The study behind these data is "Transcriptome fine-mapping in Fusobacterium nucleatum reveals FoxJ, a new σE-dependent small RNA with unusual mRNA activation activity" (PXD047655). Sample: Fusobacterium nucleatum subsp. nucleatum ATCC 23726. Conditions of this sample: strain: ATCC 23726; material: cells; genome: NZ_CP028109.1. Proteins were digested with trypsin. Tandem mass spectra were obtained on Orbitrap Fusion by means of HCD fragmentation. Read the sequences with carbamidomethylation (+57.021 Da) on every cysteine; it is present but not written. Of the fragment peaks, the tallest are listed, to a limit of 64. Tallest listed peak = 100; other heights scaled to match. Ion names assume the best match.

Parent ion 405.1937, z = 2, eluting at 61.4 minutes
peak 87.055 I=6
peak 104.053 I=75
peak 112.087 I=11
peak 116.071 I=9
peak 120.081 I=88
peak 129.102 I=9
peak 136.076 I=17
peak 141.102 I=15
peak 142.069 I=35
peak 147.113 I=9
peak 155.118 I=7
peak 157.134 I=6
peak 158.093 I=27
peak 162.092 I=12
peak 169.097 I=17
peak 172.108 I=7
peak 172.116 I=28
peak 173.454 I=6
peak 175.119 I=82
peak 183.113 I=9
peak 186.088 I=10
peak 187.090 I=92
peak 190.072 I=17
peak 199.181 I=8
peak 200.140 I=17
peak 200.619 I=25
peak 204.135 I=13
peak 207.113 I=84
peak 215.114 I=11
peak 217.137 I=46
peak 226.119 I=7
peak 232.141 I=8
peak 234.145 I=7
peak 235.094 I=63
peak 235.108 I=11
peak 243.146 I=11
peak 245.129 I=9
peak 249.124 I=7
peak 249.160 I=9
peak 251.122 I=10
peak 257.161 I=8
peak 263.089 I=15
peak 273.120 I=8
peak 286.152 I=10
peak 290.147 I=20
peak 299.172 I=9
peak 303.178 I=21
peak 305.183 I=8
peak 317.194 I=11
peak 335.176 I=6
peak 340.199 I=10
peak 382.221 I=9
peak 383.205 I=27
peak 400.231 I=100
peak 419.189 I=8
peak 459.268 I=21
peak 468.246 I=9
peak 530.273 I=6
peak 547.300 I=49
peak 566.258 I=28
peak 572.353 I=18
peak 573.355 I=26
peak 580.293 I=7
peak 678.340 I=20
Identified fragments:
| m/z | ion |
|---|---|
| 175.119 | y(1) |
| 232.141 | y(2) |
| 303.178 | y(3) |
| 400.231 | y(4) |
| 200.619 | y(4)++ |
| 547.300 | y(5) |
| 678.340 | y(6) |
| 263.089 | b(2) |
| 158.093 | y(1)-NH3 |
| 215.114 | y(2)-NH3 |
| 286.152 | y(3)-NH3 |
| 382.221 | y(4)-H2O |
| 383.205 | y(4)-NH3 |
| 530.273 | y(5)-NH3 |
| 235.094 | a(2) |
| 141.102 | PA-CO internal |
| 169.097 | PA internal |
| 226.119 | PAG internal |
| 245.129 | FP internal |
| 104.053 | imm M |
| 112.087 | imm R-NH3 |
| 120.081 | imm F |
Assignment: MMFPAGR
Confidence: confident
Elemental formula: C35H56N10O8S2
Calculated mass: 808.3724 Da
Taxon: Fusobacterium nucleatum
Measured neutral mass: 808.373 Da